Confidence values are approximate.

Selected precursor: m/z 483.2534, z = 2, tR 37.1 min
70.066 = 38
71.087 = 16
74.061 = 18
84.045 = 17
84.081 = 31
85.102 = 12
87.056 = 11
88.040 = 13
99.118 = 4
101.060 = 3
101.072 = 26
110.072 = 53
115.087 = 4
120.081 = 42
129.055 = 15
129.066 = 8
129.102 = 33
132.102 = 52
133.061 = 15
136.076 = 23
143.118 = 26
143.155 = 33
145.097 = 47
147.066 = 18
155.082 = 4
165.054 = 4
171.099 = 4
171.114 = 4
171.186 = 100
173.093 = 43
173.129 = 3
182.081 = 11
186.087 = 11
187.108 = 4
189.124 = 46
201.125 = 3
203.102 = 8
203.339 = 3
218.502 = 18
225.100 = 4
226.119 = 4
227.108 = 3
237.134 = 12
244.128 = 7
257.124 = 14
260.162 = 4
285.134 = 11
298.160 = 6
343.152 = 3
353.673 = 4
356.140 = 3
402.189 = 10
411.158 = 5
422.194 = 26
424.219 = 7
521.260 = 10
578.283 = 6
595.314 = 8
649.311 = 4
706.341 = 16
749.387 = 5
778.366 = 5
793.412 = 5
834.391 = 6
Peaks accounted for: 132.102 -> y1 | 189.124 -> y2 | 260.162 -> y3 | 285.134 -> b2 | 422.194 -> b3 | 521.260 -> b4 | 578.283 -> b5 | 706.341 -> b6 | 353.673 -> b6^2 | 834.391 -> b8 | 171.114 -> y2-18 | 257.124 -> int GQA | 84.045 -> immonium Q-17 | 101.072 -> immonium Q | 110.072 -> immonium H | 120.081 -> immonium F
Peptide candidates:
#1 FHHVGQAGL, 99%
Mods: none
Calculated mass: 964.4879 Da
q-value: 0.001
Neutral mass: 964.492 Da
Stretches of unproven order: F1-H2

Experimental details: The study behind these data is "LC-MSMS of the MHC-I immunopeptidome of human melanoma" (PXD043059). Organism: Homo sapiens. Prep note: protease digestion skipped. Source instrument: orbitrap.